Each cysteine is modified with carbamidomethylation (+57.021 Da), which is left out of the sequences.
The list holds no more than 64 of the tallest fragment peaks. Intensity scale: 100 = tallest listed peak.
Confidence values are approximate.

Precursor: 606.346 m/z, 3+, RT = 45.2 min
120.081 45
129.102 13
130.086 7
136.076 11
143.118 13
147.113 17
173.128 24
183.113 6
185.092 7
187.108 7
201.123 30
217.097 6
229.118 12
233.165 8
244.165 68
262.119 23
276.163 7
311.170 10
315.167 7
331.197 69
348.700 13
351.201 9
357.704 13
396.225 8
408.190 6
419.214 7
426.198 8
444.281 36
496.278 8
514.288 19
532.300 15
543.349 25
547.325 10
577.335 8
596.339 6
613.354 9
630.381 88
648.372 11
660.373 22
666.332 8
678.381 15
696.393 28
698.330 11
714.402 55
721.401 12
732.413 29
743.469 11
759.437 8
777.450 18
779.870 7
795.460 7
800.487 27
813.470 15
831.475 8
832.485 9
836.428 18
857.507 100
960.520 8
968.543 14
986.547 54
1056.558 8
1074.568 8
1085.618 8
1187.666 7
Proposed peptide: K[Hex]QIVTVEGGLSVISPK (probable, 90%)
Molecular formula: C80H141N19O28 | Monoisotopic mass: 1816.0193 Da | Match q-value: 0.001 | Neutral mass: 1816.016 Da
Assignments:
129.10,y_1-H2O
130.09,y_1-NH3
147.11,y_1
173.13,int VT-CO
183.11,int VT-H2O
185.09,int SP
187.11,int SV
201.12,int VT
229.12,int VE
244.17,y_2
315.17,int GGLS
331.20,y_3
357.70,b_5-H2O++
419.21,b_2
444.28,y_4
514.29,b_3-H2O
532.30,b_3
543.35,y_5
613.35,b_4-H2O
630.38,y_6
714.40,b_5-H2O
732.41,b_5
743.47,y_7
800.49,y_8
813.47,b_6-H2O
831.48,b_6
832.49,b_6 iso1
857.51,y_9
960.52,b_7
968.54,y_10-H2O
986.55,y_10
1056.56,b_9-H2O
1074.57,b_9
1085.62,y_11

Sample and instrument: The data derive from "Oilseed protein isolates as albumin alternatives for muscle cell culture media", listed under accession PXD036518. Sample details: organism: Glycine max; material: soybean protein isolate; extract: alkaline extraction, acid precipitation, soluble at pH 7.2, ultrafiltration 3 kDa. Protease for the digest: trypsin. Recorded with HCD fragmentation (instrument: Orbitrap Exploris 480).